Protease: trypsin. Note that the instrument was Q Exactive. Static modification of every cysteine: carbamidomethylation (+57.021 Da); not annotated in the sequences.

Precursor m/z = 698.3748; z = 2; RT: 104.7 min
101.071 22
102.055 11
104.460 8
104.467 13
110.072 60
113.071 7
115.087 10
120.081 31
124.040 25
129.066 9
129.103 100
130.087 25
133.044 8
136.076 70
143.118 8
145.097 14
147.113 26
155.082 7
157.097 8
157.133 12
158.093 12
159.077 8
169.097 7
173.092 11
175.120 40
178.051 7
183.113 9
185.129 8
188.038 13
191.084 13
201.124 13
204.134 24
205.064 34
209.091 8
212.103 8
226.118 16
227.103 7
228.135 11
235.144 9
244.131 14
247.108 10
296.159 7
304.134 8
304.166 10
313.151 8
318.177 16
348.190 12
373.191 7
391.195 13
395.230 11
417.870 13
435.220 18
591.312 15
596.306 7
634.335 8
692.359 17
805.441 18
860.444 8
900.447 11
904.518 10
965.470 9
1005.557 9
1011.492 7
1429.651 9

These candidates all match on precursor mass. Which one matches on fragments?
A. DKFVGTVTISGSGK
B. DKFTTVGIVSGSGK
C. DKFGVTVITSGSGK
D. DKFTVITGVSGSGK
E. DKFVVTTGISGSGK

DKFTVITGVSGSGK, candidate D.

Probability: 0.99
What each peak is: 120.081 = imm. F; 129.103 = y1-H2O; 130.087 = y1-NH3; 147.113 = y1; 204.134 = y2; 226.118 = b2-H2O; 227.103 = b2-NH3; 244.131 = b2; 296.159 = y7^2; 348.190 = y4; 373.191 = b3-H2O; 391.195 = b3; 435.220 = y5; 591.312 = b5; 692.359 = y8; 805.441 = b7; 904.518 = y10; 1005.557 = y11